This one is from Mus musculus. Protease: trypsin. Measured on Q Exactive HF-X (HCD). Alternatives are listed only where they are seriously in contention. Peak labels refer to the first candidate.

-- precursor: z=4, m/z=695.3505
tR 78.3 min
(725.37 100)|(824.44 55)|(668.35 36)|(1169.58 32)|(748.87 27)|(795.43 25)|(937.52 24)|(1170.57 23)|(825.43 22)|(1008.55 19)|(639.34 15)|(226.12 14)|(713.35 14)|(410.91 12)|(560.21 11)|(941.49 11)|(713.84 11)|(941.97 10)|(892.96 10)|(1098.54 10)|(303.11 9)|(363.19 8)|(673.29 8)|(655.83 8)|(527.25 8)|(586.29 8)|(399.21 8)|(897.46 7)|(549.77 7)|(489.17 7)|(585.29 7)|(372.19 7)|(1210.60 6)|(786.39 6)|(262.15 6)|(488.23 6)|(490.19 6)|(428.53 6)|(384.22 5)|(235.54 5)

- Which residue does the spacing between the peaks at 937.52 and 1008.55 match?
  Difference 71.03, in line with alanine (A) (residue mass 71.04).

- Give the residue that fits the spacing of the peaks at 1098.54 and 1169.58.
  The spacing comes out at 71.04. That corresponds to alanine (A), residue mass 71.04.

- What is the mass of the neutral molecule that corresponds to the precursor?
  That works out to 2777.373 Da: (m/z − 1.00728) × 4.

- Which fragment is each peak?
  226.12: b2-H2O; 262.15: y2; 303.11: int. ACQ; 363.19: y7^2; 399.21: y3; 549.77: b11^2; 585.29: b12^2; 639.34: b6; 655.83: y13^2; 668.35: y6; 713.35: y14^2; 725.37: y7; 748.87: y15^2; 795.43: b8; 824.44: y8; 937.52: y9; 941.97: y19^2; 1008.55: y10; 1098.54: b11; 1169.58: b12; 1210.60: y25-H2O^2

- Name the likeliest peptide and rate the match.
  KDPQGLGVTSDAIADACQALVGPTAHSR (prob. 0.99)